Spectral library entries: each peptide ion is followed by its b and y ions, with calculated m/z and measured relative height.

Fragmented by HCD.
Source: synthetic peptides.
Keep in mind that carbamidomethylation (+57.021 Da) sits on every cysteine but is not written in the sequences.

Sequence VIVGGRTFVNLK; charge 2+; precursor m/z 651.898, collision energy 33
- 147.113 / 45 [y1]
- 213.160 / 85 [b2]
- 260.197 / 23 [y2]
- 312.228 / 4 [b3]
- 374.240 / 21 [y3]
- 415.748 / 2 [b8++]
- 465.282 / 3 [b9++]
- 473.308 / 5 [y4]
- 496.288 / 7 [y9++]
- 522.303 / 4 [b10++]
- 545.822 / 47 [y10++]
- 578.846 / 3 [b11++]
- 582.372 / 3 [b6]
- 602.364 / 30 [y11++]
- 620.377 / 4 [y5]
- 683.420 / 3 [b7]
- 830.488 / 14 [b8]
- 877.525 / 4 [y7]
- 929.557 / 30 [b9]
- 934.547 / 6 [y8]
- 991.568 / 58 [y9]
- 1043.600 / 70 [b10]
- 1090.637 / 100 [y10]
- 1156.684 / 25 [b11]
- 1203.721 / 7 [y11]

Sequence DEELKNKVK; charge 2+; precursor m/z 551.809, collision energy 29
- 147.113 / 30 [y1]
- 245.077 / 100 [b2]
- 429.774 / 12 [y7++]
- 494.295 / 8 [y8++]
- 857.436 / 41 [b7]
- 956.505 / 3 [b8]

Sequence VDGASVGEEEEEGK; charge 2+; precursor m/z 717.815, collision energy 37
- 147.113 / 7 [y1]
- 204.134 / 34 [y2]
- 215.103 / 50 [b2]
- 272.124 / 92 [b3]
- 333.177 / 32 [y3]
- 343.161 / 8 [b4]
- 430.193 / 4 [b5]
- 462.219 / 32 [y4]
- 529.262 / 1 [b6]
- 591.262 / 28 [y5]
- 720.305 / 25 [y6]
- 849.347 / 11 [y7]
- 906.369 / 100 [y8]
- 1005.437 / 25 [y9]
- 1092.469 / 31 [y10]
- 1163.506 / 4 [y11]
- 1220.528 / 10 [y12]
- 1335.555 / 6 [y13]